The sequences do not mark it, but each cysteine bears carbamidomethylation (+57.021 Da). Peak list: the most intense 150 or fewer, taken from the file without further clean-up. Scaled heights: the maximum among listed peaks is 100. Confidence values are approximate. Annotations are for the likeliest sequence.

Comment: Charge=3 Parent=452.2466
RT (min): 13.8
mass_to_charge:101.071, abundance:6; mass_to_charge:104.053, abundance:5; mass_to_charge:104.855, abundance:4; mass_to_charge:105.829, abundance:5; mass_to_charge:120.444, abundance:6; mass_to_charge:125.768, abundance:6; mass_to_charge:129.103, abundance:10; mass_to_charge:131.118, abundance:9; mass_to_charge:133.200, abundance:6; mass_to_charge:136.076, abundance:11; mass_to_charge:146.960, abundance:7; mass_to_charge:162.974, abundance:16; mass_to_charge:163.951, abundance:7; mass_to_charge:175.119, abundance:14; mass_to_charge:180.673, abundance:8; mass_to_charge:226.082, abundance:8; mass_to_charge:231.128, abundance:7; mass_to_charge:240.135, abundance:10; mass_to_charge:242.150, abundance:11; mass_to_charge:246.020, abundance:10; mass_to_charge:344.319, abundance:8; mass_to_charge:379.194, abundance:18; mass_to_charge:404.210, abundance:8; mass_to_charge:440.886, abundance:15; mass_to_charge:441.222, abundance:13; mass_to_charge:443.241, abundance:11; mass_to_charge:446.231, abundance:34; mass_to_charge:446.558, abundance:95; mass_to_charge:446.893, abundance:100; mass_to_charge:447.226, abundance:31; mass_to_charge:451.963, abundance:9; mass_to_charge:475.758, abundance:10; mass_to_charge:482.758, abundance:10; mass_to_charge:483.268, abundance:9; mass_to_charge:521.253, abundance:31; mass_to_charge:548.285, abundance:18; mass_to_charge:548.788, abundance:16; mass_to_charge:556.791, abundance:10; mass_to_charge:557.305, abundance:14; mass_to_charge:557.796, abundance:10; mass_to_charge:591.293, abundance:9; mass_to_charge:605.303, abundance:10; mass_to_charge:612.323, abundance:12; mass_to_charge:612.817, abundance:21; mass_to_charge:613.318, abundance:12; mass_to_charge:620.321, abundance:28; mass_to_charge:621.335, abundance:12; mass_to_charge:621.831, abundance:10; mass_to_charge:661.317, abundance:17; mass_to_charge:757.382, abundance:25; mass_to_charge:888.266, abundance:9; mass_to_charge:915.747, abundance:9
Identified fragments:
ion	m/z
Q immonium	101.071
y1	175.119
b2	242.150
y6(2+)	379.194
y7(2+)	443.241
y4	521.253
y9-H2O(2+)	548.285
y9-H2O(2+)+i	548.788
y9(2+)	557.305
y10-H2O(2+)	612.323
y10-NH3(2+)	612.817
y10-NH3(2+)+i	613.318
y5	620.321
y10(2+)	621.335
y10(2+)+i	621.831
y6	757.382
Candidate: IQVEKHVSVCR
Assignment confidence: very high
Next best: none
Modifications: only the fixed ones | Chemical formula: C57H99N19O17S | Monoisotopic mass: 1353.7187 Da | Precursor mass error: -0.5 ppm | Cleavages seen: 7 of 10 | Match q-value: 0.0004 | From protein: Cell growth-regulating nucleolar protein (LYAR, Q9NX58) | Location: 16-26 | Residues the ladder does not order: V3-E4, S8-C10

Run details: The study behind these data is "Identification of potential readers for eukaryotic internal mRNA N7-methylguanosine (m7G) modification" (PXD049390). The specimen is from Homo sapiens. Sample conditions: strain: HepG2; material: cell lysate; extract: biotinylated RNA probe streptavidin pull-down; fraction: gel band 05. The sample was digested using trypsin. Acquisition instrument: Orbitrap Fusion Lumos.